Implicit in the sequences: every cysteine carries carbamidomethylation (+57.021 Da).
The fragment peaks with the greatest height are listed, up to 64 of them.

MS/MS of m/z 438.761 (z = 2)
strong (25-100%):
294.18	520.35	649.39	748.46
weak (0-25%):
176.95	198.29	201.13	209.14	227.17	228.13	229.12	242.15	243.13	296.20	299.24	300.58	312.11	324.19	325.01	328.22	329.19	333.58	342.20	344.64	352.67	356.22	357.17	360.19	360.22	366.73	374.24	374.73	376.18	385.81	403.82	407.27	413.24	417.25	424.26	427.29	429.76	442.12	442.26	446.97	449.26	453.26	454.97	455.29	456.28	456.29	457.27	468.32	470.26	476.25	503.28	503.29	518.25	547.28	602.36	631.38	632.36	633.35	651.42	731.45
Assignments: y2 at 294.18, y3 at 407.27, y4 at 520.35, y5 at 649.39, y6 at 748.46, y6++ at 374.73, b3 at 228.13, b4 at 357.17, b5 at 470.26, y5-H2O at 631.38, y5-NH3 at 632.36, a5 at 442.26, parent-H2O++ at 429.76, int II at 227.17, int VE at 229.12, int EI at 243.13, int VEI-H2O at 324.19, int VEI at 342.20, int EII at 356.22, int IIF at 374.24, int VEII at 455.29
Plausible peptides:
1. GAVEIIFK: 99%
Formula: C42H69N9O11
Intensity explained: 78%
Backbone bonds with an ion: 5 of 7
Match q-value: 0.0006
Protein match: Propionyl-CoA carboxylase beta chain, mitochondrial (PCCB, P05166)
Residues: 467-474

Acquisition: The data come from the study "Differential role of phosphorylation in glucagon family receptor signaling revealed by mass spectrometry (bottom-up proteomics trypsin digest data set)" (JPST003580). Biological source: Homo sapiens. Recorded for this sample: strain: FreeStyle 293-F; material: cells; treatment: biotinylated GCGR agonist; dose: 1 µM; time: 10 min. Cleaved with trypsin.